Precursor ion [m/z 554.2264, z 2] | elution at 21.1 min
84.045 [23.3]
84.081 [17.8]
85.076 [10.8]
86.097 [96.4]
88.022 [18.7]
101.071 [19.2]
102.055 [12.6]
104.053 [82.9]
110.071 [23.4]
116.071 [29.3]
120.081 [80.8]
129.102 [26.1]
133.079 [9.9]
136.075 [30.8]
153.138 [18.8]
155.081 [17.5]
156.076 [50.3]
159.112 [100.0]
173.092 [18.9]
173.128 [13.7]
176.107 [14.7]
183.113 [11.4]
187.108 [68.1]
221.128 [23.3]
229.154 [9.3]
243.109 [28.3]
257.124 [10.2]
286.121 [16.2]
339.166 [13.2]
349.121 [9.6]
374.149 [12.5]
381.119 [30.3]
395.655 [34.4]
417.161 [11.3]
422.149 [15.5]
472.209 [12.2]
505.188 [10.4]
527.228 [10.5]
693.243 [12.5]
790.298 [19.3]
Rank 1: SVMPGMMMSH
Match probability: 0.99
Competing matches: nothing close
Chemical formula: C44H74N12O13S4; Mass error: +0.1 ppm; Explained intensity: 44%; Cleavages seen: 6 of 9; Measured neutral mass: 1106.438 Da; Stretches of unproven order: S1-V2, P4-M6
Peak labels: immonium M 104.053 | immonium H 110.071 | int PG 155.081 | y(1) 156.076 | a(2) 159.112 | b(2) 187.108 | y(2) 243.109 | int MPG 286.121 | y(3) 374.149 | y(7)²⁺ 395.655 | int MPGM 417.161 | y(4) 505.188 | y(7) 790.298

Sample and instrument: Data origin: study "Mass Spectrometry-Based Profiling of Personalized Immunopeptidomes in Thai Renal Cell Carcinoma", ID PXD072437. Species: Homo sapiens. Recorded for this sample: material: kidney tumour tissue; clinical group: renal cell carcinoma; extract: HLA class I immunopeptides (W6/32 immunoprecipitation); fraction: 3. Measurement was carried out with no protease digestion. Instrument = Q Exactive HF.